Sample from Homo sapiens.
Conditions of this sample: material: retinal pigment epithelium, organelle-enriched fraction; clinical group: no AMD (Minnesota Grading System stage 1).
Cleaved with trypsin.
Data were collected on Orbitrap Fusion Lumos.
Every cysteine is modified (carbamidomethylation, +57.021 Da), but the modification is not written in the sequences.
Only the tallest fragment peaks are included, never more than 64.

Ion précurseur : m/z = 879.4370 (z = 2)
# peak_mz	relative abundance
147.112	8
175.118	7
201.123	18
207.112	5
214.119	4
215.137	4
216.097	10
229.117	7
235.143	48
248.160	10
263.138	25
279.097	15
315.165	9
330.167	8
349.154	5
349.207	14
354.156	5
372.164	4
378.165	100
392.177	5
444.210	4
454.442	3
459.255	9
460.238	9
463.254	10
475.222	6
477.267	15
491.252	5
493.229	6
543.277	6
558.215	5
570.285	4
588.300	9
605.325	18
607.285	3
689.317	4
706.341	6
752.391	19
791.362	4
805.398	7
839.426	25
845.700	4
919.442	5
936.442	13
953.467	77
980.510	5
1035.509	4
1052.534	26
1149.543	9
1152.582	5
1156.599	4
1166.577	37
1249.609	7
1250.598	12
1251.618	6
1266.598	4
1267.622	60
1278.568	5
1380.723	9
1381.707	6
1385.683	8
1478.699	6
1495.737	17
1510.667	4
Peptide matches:
  VYDITNVNSFQQTTK	almost certain, 99%
Error: -2.1 ppm; Explained intensity: 85%; Order taken from the database: V1-Y2
Ions assigned:
b3 378.165
y8 953.467
y11 1267.622
a2 235.143
y10 1166.577
y9 1052.534
b2 263.138
y7 839.426
y6 752.391
y5 605.325
internal DI-CO 201.123
y13 1495.737
internal YD 279.097
y4 477.267
y3 349.207
y8-NH3 936.442
y11-NH3 1250.598
internal TN 216.097
y2 248.160
a4 463.254
y5-NH3 588.300
y12 1380.723
y10-NH3 1149.543
internal TNV 315.165
y4-H2O 459.255
y4-NH3 460.238
internal DIT 330.167
y1 147.112
y11-H2O 1249.609
internal DI 229.117
y13-NH3 1478.699
b6 706.341
internal YDIT 493.229
b8 919.442
b4 491.252
internal NV 214.119
y9-NH3 1035.509
b6-NH3 689.317
internal DITN 444.210
internal IT 215.137